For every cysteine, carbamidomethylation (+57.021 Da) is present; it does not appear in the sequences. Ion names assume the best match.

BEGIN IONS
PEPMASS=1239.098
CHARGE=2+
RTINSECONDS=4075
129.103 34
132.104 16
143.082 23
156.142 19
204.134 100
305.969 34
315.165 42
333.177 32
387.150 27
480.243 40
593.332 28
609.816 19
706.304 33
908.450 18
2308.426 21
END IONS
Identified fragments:
129.10 → y1-H2O
143.08 → b2
204.13 → y2
315.17 → y3-H2O
333.18 → y3
387.15 → b4
480.24 → y4
593.33 → y5
706.30 → b7
Match: AAEDYGVIKTDMFQTVDLFEGK
Estimated confidence: fairly confident
Could also be: none in contention
Theoretical neutral mass: 2476.1832 Da; Matched intensity: 74%; Backbone bonds with an ion: 7 of 21; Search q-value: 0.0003; Protein: Transgelin (TAGLN, Q01995); Taxon: Homo sapiens; Precursor neutral mass: 2476.181 Da

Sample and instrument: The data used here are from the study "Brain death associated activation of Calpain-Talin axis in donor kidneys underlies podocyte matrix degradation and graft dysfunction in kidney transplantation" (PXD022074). The sample under study is from Homo sapiens. Sample conditions: run type: fraction series; material: kidney cortex biopsy, pooled; fraction: gel slice 20. Proteolysis: trypsin. MS used: Q Exactive HF.